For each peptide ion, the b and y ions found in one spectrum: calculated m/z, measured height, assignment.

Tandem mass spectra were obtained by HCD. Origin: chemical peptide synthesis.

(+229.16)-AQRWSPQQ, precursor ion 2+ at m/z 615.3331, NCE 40
{147.076, 1.00} (y1)
{275.135, 0.19} (y2)
{301.207, 0.82} (b1)
{372.188, 0.87} (y3)
{386.227, 0.15} (b4^2+)
{429.266, 0.35} (b2)
{429.743, 0.45} (b5^2+)
{459.220, 0.27} (y4)
{478.269, 0.24} (b6^2+)
{542.298, 0.73} (b7^2+)
{585.367, 0.31} (b3)
{801.400, 0.13} (y6)
{858.478, 0.27} (b5)
{929.459, 0.24} (y7)

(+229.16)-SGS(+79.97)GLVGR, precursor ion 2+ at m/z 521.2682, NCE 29
{175.119, 0.45} (y1)
{232.140, 0.69} (y2)
{317.202, 0.09} (b1)
{331.209, 0.59} (y3)
{374.224, 0.06} (b2)
{501.314, 1.00} (y5)
{541.222, 0.10} (b3)
{598.244, 0.02} (b4)
{711.328, 0.28} (b5)
{810.396, 0.24} (b6)
{867.417, 0.07} (b7)